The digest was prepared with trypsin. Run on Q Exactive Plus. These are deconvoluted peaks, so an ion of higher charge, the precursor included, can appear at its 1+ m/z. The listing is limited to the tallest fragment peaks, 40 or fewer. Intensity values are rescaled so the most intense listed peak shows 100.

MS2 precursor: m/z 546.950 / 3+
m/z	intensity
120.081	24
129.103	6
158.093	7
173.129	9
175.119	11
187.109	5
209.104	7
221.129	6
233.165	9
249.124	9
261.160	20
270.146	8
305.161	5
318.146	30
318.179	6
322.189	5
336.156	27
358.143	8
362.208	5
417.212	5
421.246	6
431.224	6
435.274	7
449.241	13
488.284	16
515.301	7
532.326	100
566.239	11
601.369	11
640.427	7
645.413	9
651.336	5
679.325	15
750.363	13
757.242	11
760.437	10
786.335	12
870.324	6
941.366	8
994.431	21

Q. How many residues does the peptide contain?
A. Residue count: 14.

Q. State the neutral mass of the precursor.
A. Mass (neutral) 1637.828 Da, computed as (m/z − 1.00728) × 3.

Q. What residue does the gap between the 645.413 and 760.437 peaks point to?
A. The difference is 115.024, which corresponds to aspartate (D), residue mass 115.027.

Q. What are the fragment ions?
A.
175.119	y1
322.189	y2
435.274	y3
532.326	y4
645.413	y5
760.437	y6
209.104	b2
566.239	b5
679.325	b6
750.363	b7
994.431	b9
158.093	y1-NH3
305.161	y2-NH3
515.301	y4-NH3
233.165	internal LF-CO
261.160	internal LF
358.143	internal PEM
120.081	immonium F

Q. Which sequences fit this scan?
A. AHPEMLAEDIPLFR
Posterior probability: 99%